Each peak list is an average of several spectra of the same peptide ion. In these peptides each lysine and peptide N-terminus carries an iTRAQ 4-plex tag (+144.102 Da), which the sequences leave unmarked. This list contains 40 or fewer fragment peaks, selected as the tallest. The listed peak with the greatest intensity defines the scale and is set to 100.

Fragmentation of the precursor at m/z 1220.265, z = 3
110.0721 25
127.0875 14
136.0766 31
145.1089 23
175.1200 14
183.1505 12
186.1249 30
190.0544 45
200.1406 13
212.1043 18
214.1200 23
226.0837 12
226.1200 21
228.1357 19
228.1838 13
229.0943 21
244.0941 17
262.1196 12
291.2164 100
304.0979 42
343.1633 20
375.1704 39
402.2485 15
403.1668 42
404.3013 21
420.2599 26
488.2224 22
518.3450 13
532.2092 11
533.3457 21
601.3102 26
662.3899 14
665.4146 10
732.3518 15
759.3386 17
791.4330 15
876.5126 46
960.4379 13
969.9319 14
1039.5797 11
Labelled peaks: 291.2164 y1 +K; 404.3013 y2 +L; 518.3450 y3 +N; 665.4146 y4 +F; 876.5126 y6 +PN; 1039.5797 y7 +Y; 488.2224 b3 +NDN; 601.3102 b4 +I; 732.3518 b5 +M; 960.4379 b7 +NN; 228.1357 internal IGG; 343.1633 internal DNI; 375.1704 internal NPY; 136.0766 immonium Y; 145.1089 intact tag
Assignment: NDNIMNNLSNNNIGGTTSNPYNLYPNFNLK (prob. 0.90)
Molecular formula: C152[13C]6H244N44[15N]2O52S | Calculated monoisotopic mass: 3657.7725 Da | Explained intensity: 45% | Order not fixed by the main ion series: N1-N3, L8-L23, P25-N26

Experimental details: Sample species: Plasmodium falciparum. Fragmented by HCD.